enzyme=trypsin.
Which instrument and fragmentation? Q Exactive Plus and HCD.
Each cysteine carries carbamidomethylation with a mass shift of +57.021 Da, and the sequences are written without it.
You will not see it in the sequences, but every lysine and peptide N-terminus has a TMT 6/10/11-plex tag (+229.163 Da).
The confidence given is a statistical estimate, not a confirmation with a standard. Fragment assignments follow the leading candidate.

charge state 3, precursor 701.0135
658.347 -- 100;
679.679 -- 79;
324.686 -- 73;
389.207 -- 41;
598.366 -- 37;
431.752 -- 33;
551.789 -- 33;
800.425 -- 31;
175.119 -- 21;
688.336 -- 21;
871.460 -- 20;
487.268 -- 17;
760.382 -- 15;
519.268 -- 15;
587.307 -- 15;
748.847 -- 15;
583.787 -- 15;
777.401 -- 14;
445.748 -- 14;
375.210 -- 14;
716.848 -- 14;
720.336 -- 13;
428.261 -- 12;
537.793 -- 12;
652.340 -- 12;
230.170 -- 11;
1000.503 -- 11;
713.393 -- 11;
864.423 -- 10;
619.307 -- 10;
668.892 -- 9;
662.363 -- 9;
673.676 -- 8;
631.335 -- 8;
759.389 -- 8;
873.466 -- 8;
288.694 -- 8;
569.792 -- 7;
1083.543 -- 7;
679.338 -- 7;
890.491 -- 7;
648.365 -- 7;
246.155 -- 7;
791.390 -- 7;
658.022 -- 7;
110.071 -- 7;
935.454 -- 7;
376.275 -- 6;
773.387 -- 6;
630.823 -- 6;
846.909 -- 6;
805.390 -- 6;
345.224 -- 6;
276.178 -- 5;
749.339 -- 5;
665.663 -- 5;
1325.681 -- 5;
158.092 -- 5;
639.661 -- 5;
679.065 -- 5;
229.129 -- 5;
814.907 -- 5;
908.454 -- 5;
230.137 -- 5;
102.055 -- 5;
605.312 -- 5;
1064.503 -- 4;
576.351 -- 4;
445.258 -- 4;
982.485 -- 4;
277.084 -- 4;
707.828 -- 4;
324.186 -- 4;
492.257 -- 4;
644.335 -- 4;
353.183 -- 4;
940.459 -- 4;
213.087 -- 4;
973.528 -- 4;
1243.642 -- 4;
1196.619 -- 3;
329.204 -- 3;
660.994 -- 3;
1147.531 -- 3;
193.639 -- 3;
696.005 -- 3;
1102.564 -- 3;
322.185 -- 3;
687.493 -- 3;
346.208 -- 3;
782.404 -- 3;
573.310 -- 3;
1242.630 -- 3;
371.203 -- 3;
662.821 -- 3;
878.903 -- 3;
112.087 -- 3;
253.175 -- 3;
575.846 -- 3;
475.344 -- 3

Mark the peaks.
m/z 175.12: y1 +R
m/z 246.16: y2 +A
m/z 345.22: y3 +V
m/z 492.26: y4 +M[Oxidation]
m/z 662.36: y6 +GI
m/z 864.42: y8 +SD
m/z 935.45: y9 +A
m/z 1064.50: y10 +E
m/z 193.64: b1++ +R
m/z 648.37: b3 +FD
m/z 324.69: b3++
m/z 777.40: b4 +E
m/z 389.21: b4++
m/z 890.49: b5 +I
m/z 445.75: b5++
m/z 519.27: b6++ +M[Oxidation]
m/z 583.79: b7++ +E
m/z 619.31: b8++ +A
m/z 662.82: b9++ +S
m/z 720.34: b10++ +D
m/z 748.85: b11++ +G
m/z 805.39: b12++ +I
m/z 878.90: b13++ +M[Oxidation]
m/z 158.09: y1-NH3
m/z 229.13: y2-NH3
m/z 428.26: y4-CH4SO
m/z 598.37: y6-CH4SO
m/z 713.39: y7-CH4SO
m/z 800.43: y8-CH4SO
m/z 871.46: y9-CH4SO
m/z 1000.50: y10-CH4SO
m/z 1147.53: y11-CH4SO
m/z 631.34: b3-NH3
m/z 760.38: b4-NH3
m/z 873.47: b5-NH3
m/z 973.53: b6-CH4SO
m/z 1102.56: b7-CH4SO
m/z 679.68: precursor-CH4SO+++
m/z 102.06: imm E
m/z 112.09: imm R-NH3
m/z 230.17: intact tag

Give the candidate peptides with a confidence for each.
* RFDEIM[Oxidation]EASDGIM[Oxidation]VAR | 99%

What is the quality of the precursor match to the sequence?
The m/z calculates to 701.0134, so the error is +0.2 ppm.

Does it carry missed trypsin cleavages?
1; cleavage was missed after R1.

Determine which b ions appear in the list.
b1, b3, b4, b5, b6, b7, b8, b9, b10, b11, b12 and b13.